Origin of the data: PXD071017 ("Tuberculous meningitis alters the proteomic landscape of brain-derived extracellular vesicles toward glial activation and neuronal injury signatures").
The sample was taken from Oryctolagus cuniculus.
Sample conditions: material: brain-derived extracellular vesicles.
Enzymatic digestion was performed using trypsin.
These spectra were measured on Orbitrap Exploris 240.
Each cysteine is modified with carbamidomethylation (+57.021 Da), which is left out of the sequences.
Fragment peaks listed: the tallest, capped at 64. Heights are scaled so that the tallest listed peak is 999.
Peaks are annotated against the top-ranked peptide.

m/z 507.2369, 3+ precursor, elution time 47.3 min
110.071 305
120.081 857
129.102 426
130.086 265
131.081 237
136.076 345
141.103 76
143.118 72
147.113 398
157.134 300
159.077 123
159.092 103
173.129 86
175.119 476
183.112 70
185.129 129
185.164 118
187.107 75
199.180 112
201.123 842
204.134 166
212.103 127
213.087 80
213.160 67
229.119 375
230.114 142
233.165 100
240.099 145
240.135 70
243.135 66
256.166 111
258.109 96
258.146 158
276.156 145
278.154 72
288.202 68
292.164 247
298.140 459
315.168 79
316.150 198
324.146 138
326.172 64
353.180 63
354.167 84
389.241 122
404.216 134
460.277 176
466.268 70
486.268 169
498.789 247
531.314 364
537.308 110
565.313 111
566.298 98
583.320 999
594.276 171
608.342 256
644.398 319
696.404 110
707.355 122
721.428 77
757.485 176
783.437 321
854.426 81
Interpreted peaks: y1 +K 147.113, y2 +G 204.134, y4 +AE 404.216, b2 +AL 185.129, b10++ 594.276, y1-H2O 129.102, y1-NH3 130.086, y2-NH3 187.107, y3-H2O 315.168, y3-NH3 316.150, a2 157.134, immonium H 110.071, immonium F 120.081, immonium W 159.092
Peptide: ALWHFSCDVAEGK
Estimated confidence: 90%
Modified residues: only the fixed ones; Molecular formula: C68H98N18O20S; Calculated monoisotopic mass: 1518.6925 Da; Share of listed intensity explained: 28%; Cleavages seen: 5 of 12
Probably mixed in: QEILAALEK (2+), giving b2 258.109, y2 276.156, y3 389.241, y4 460.277, y5 531.314, y6 644.398, y7 757.485